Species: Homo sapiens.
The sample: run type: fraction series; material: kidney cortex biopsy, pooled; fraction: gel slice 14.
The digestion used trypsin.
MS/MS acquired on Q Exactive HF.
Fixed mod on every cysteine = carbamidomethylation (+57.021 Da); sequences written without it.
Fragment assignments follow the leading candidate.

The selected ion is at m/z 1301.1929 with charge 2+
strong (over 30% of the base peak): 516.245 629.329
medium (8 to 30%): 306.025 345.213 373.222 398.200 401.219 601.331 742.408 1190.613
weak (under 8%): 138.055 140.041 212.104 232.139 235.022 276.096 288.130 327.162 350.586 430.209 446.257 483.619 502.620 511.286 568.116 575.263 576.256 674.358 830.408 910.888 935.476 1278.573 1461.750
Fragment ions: [(345.213, "y3+ +PTK"), (446.257, "y4+ +T"), (674.358, "y6+ +LD"), (1190.613, "y11+"), (1461.750, "y14+ +SAI"), (288.130, "b3+ +[+26.0157]-FGG"), (401.219, "b4+ +I"), (516.245, "b5+ +D"), (629.329, "b6+ +I"), (742.408, "b7+ +L"), (373.222, "a4+"), (601.331, "a6+")]
Proposed peptides:
1. [+26.0157]-FGGIDILVNNASAISLTNTLDTPTK | 0.40
2. other | 0.60
Precursor neutral mass: 2600.371 Da